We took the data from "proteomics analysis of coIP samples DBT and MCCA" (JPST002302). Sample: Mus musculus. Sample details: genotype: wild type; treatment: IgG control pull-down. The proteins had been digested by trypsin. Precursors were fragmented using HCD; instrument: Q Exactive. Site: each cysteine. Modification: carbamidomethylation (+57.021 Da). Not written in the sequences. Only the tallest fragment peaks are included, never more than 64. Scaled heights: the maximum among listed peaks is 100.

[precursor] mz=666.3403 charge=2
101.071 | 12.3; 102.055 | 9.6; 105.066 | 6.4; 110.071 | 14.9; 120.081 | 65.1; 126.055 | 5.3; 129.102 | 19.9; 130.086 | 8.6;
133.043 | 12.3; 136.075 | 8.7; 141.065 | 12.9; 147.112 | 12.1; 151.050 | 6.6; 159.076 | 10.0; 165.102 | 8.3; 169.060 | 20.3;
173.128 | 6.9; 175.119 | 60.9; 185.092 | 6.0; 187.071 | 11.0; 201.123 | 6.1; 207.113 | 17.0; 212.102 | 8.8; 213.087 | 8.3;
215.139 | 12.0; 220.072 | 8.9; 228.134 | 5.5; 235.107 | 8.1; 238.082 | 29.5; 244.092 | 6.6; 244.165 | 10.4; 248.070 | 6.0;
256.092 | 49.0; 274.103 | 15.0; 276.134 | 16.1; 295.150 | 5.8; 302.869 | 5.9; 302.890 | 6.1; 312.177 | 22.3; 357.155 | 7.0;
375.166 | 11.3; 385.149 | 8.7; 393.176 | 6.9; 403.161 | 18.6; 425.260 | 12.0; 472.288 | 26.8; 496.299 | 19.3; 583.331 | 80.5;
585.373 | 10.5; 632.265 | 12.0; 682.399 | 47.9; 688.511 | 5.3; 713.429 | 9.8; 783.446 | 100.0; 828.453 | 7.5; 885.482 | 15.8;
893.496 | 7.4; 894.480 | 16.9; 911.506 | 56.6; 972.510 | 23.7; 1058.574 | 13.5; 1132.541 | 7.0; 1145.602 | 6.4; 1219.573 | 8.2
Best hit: (ac)-GSSFQTVSALHR (90%)
Mods: acetylation on the N-terminus; Elemental formula: C57H90N18O19; Theoretical neutral mass: 1330.6630 Da; Mass error: +2.3 ppm; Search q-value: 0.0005; Order not fixed by the main ion series: G1-S2
Fragment annotation: 101.071 -> Q immonium, 110.071 -> H immonium, 120.081 -> F immonium, 159.076 -> a2+, 169.060 -> b2-H2O+, 173.128 -> int TV-CO, 175.119 -> y1+, 187.071 -> b2+, 201.123 -> int TV, 207.113 -> int SF-CO, 235.107 -> int SF, 256.092 -> b3-H2O+, 274.103 -> b3+, 276.134 -> int FQ, 295.150 -> y2-NH3+, 312.177 -> y2+, 403.161 -> b4-H2O+, 425.260 -> y3+, 496.299 -> y4+, 583.331 -> y5+, 632.265 -> b6-H2O+, 682.399 -> y6+, 783.446 -> y7+, 893.496 -> y8-H2O+, 894.480 -> y8-NH3+, 911.506 -> y8+, 1058.574 -> y9+, 1145.602 -> y10+